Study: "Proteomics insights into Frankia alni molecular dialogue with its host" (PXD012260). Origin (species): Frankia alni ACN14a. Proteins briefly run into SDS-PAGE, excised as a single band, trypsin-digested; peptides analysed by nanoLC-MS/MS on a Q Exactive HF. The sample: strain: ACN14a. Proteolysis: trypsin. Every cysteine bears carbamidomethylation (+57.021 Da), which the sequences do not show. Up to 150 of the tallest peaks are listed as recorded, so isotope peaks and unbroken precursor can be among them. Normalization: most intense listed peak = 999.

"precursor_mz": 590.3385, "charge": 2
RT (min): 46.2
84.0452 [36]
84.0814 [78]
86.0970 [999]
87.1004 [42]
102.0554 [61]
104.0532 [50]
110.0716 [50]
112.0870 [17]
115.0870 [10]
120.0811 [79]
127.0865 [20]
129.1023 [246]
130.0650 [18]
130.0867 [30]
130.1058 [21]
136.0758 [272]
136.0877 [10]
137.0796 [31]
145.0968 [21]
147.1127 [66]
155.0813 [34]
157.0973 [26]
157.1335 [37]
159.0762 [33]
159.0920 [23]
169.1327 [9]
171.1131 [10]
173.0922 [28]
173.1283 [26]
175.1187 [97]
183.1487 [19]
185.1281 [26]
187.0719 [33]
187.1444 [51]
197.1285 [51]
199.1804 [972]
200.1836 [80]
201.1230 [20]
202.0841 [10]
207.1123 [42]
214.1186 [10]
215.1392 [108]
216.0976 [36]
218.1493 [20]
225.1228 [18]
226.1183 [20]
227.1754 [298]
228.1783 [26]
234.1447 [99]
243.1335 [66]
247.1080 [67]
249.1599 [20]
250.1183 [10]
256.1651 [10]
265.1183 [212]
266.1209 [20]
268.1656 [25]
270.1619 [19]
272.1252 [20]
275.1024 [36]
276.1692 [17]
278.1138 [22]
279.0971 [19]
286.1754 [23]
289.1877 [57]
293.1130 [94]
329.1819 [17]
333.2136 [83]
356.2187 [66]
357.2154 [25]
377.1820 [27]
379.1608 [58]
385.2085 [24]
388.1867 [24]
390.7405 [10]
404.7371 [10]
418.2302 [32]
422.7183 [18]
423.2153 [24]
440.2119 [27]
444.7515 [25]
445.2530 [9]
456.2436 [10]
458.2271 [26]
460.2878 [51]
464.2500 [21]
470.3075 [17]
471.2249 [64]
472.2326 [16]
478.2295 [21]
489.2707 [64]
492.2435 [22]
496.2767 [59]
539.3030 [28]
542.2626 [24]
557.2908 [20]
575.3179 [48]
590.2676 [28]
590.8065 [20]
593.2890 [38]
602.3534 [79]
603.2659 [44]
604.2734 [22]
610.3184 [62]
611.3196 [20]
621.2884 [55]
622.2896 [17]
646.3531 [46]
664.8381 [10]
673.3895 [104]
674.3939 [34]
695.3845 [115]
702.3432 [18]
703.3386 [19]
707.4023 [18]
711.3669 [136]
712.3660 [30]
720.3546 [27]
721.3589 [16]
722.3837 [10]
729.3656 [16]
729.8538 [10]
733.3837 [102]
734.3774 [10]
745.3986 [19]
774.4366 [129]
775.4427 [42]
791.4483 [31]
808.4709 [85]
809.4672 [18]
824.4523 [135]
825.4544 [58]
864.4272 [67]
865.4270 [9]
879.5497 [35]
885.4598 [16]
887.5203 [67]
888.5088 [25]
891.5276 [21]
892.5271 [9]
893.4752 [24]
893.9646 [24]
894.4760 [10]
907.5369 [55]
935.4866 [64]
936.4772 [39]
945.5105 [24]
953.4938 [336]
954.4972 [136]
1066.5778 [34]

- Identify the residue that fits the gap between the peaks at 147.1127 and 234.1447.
  For a gap of 87.0320, the match is serine (S), with residue mass 87.0320.

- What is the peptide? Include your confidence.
  LIELTNYVSK (confidence 0.90)

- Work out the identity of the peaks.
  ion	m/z
y1	147.1127
y2	234.1447
y3	333.2136
y4	496.2767
y5	610.3184
y6	711.3669
y7	824.4523
y8	953.4938
y9	1066.5778
b2	227.1754
b3	356.2187
y1-H2O	129.1023
y1-NH3	130.0867
y5-NH3	593.2890
y8-H2O	935.4866
a2	199.1804
internal-LT-CO	187.1444
internal-LT-H2O	197.1285
internal-LT	215.1392
internal-TN	216.0976
internal-IE-H2O	225.1228
internal-IE	243.1335
internal-NY-CO	250.1183
internal-NY	278.1138
internal-LTN	329.1819
internal-NYV	377.1820
internal-TNY	379.1608
internal-ELTN	458.2271
internal-TNYV	478.2295
internal-LTNY	492.2435
immonium E-H2O	84.0452
immonium K-NH3	84.0814
immonium L/I	86.0970
immonium E	102.0554
immonium Y	136.0758
immonium L/I 13C	87.1004
y1-H2O 13C	130.1058
immonium Y 13C	137.0796
a2 13C	200.1836
b2 13C	228.1783
y5 13C	611.3196
y6 13C	712.3660
y7 13C	825.4544
y8 13C	954.4972
Another precursor seems to contribute: VLRPGGDLVMSADALTR (3+), giving y1 175.1187, y2 276.1692, y4 460.2878, y5 575.3179, y6 646.3531, b7 695.3845, y7 733.3837, b8 808.4709, y8 864.4272, b9 907.5369